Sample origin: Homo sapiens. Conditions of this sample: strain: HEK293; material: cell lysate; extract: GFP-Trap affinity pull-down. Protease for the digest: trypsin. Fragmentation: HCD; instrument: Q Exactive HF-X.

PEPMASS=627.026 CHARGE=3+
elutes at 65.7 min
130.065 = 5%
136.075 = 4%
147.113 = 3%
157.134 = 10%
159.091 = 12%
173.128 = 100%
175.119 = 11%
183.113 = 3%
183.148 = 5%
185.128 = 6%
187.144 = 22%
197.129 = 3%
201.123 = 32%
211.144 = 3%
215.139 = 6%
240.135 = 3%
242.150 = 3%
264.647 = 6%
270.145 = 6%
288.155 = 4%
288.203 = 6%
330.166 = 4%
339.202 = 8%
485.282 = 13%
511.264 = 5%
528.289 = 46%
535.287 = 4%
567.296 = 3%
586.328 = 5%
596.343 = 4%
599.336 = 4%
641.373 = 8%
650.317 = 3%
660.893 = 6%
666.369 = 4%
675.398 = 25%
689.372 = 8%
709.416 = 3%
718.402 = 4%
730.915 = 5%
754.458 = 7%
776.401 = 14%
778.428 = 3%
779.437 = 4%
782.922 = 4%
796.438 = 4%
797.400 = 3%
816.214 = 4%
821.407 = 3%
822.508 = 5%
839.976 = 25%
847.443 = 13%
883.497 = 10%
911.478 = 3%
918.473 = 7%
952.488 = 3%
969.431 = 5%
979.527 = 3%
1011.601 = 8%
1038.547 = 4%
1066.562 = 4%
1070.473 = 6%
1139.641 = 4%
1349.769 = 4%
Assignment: SISLEPLQKELIPQQR
Confidence: very strong, 99%
Chemical formula: C83H143N23O26
Explained intensity: 59%
Bond coverage: 10 of 15
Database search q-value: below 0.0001
From protein: Ribosomal biogenesis factor (RBIS, Q8N0T1)
Position in protein: 67-82
Species: Homo sapiens
Neutral mass: 1878.056 Da
Residues whose order the peaks leave open: S1-I2, L4-E5, P6-L7, P13-Q15
Marked peaks: y1 at 175.119, y4 at 528.289, y4²⁺ at 264.647, y5 at 641.373, y6 at 754.458, y7 at 883.497, y8 at 1011.601, y9 at 1139.641, y11²⁺ at 675.398, y14²⁺ at 839.976, b2 at 201.123, b3 at 288.155, y4-NH3 at 511.264, y12-H2O²⁺ at 730.915, b2-H2O at 183.113, b3-H2O at 270.145, a2 at 173.128, internal-PL-CO at 183.148, internal-PL at 211.144, internal-LQ at 242.150, internal-SLE at 330.166, internal-PLQ at 339.202, internal-PLQKE at 596.343